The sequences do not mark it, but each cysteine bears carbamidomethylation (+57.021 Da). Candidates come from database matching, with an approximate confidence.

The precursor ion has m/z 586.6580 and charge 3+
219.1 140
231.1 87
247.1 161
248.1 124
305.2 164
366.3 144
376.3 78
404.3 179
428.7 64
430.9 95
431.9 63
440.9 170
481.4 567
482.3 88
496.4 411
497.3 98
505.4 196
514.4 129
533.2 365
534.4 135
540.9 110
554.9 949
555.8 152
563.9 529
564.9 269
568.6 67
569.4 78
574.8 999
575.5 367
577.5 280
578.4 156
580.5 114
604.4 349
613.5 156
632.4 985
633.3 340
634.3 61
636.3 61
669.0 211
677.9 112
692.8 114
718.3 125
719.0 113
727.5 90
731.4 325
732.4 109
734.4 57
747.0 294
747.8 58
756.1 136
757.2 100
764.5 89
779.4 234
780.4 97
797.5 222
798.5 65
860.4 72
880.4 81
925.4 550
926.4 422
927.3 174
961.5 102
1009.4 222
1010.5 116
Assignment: ETIKEPVTEVVEVGTK
Confidence: near certain
Mods: none
Formula: C77H132N18O28
Calculated monoisotopic mass: 1756.9458 Da
Precursor error: +3.6 ppm
Matched intensity: 57%
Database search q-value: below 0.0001
Neutral mass: 1756.952 Da
Order not fixed by the main ion series: E1-T2, I3-V7, T15-K16
Ion assignments: 231.1 b(2) | 248.1 y(2) | 305.2 y(3) | 366.3 y(7)++ | 404.3 y(4) | 430.9 y(8)++ | 440.9 b(8)-H2O++ | 481.4 y(9)++ | 505.4 b(9)-H2O++ | 514.4 b(9)++ | 533.2 y(5) | 534.4 y(5) M+1 | 554.9 b(10)-H2O++ | 563.9 b(10)++ | 604.4 b(11)-H2O++ | 613.5 b(11)++ | 632.4 y(6) | 633.3 y(6) M+1 | 669.0 b(12)-H2O++ | 677.9 b(12)++ | 718.3 b(13)-H2O++ | 727.5 b(13)++ | 731.4 y(7) | 732.4 y(7) M+1 | 747.0 b(14)-H2O++ | 756.1 b(14)++ | 764.5 y(14)++ | 779.4 b(7)-H2O | 797.5 b(7) | 798.5 b(7) M+1 | 860.4 y(8) | 961.5 y(9)

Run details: The specimen is from Eubacterium limosum. Conditions of this sample: strain: ATCC 8486; genome: CP019962.1; material: cells; treatment: gamma-butyrobetaine as growth substrate; dose: 50 mM; medium: defined anaerobic low salt medium. Protease: trypsin. Recorded on Orbitrap Fusion. Expect fragment mass errors of up to 0.5 m/z.